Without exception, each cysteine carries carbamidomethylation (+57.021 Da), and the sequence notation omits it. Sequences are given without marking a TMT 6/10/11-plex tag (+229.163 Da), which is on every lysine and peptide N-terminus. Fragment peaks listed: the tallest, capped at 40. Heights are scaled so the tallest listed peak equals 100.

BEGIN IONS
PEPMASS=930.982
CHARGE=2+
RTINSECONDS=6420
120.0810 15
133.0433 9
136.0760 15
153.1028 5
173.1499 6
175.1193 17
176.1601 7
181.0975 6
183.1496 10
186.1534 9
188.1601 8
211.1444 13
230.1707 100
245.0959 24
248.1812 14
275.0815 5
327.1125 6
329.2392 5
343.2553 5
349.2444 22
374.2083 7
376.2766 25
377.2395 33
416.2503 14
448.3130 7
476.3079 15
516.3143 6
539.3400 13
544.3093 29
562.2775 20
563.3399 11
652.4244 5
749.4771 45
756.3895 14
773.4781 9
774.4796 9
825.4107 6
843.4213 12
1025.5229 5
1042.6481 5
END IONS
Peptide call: FVSPIYFTDCNLR - 99%
Theoretical neutral mass: 1859.9443 Da
Backbone bonds with an ion: 6 of 12
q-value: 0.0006
Taxon: Mus musculus
Measured neutral mass: 1859.949 Da
Order not fixed by the main ion series: P4-I5, Y6-D9, C10-L12
Assignments:
y1	175.1193
y4	562.2775
b1	377.2395
b2	476.3079
b3	563.3399
b5	773.4781
a1	349.2444
a2	448.3130
internal PIY	374.2083
immonium F	120.0810
immonium C(cam)	133.0433
immonium Y	136.0760
whole tag	230.1707
b5 13C	774.4796
Likely also present: WQPDSISVSNPSCPM(ox)IPLYK [z=3] - y1 376.2766, y2 539.3400, b2 544.3093, y3 652.4244, y4 749.4771, b4 756.3895, b5 843.4213

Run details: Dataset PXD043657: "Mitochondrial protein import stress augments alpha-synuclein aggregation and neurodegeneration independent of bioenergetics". The sample material stems from Mus musculus. Sample details: material: spinal cord, Triton X-100 insoluble fraction; extract: 0.5% Triton X-100 insoluble fraction. The enzyme used for digestion was trypsin. Mass spectrometer: Orbitrap Fusion Lumos.